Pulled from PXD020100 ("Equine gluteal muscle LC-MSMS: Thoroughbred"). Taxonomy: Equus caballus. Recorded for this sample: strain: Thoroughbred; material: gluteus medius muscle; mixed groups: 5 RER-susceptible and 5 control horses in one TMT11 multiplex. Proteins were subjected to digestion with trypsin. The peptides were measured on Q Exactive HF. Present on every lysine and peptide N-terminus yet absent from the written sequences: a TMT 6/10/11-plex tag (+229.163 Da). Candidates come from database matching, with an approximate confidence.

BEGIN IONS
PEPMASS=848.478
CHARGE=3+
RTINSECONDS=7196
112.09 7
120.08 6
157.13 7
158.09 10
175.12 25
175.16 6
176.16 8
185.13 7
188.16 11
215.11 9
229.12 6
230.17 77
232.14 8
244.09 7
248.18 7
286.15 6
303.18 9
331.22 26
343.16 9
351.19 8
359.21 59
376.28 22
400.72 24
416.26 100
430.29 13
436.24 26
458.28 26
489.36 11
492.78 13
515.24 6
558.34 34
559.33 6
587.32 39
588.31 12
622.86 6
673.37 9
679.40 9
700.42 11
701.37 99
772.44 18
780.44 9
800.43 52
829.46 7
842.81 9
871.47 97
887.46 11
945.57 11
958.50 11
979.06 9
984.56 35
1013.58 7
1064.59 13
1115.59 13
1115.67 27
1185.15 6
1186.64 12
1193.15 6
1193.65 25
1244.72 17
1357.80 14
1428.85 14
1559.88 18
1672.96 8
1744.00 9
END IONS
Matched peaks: 112.09 -> R-NH3 immonium, 157.13 -> internal AI-CO, 158.09 -> y(1)-NH3, 175.12 -> y(1), 185.13 -> internal AI, 215.11 -> y(2)-NH3, 229.12 -> internal VE, 230.17 -> whole tag, 232.14 -> y(2), 244.09 -> internal EN, 286.15 -> y(3)-NH3, 303.18 -> y(3), 331.22 -> a(1), 343.16 -> internal VEN, 359.21 -> b(1), 416.26 -> y(4), 430.29 -> a(2), 458.28 -> b(2), 558.34 -> y(9)(2+), 559.33 -> a(3), 587.32 -> b(3), 588.31 -> y(6), 622.86 -> y(10)(2+), 673.37 -> a(4), 679.40 -> y(11)(2+), 701.37 -> b(4), 772.44 -> a(5), 780.44 -> y(13)(2+), 800.43 -> b(5), 842.81 -> precursor-NH3(3+), 871.47 -> b(6), 945.57 -> y(7), 979.06 -> y(17)(2+), 984.56 -> b(7), 1064.59 -> b(16)(2+), 1115.59 -> b(8), 1115.67 -> y(9), 1186.64 -> b(9), 1244.72 -> y(10), 1357.80 -> y(11), 1428.85 -> y(12), 1559.88 -> y(13), 1672.96 -> y(14), 1744.00 -> y(15)
Sequences that fit:
1. EVENVAIMALEGLKGDLAGR | 99%
Modifications: only the fixed ones
Elemental formula: C105[13C]8H193N27[15N]2O34S
Share of listed intensity explained: 81%
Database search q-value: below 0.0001
Protein: Creatine kinase S-type, mitochondrial (CKMT2, F6X8T2)
Protein positions: 335-354
Taxon: Equus caballus
Precursor neutral mass: 2542.412 Da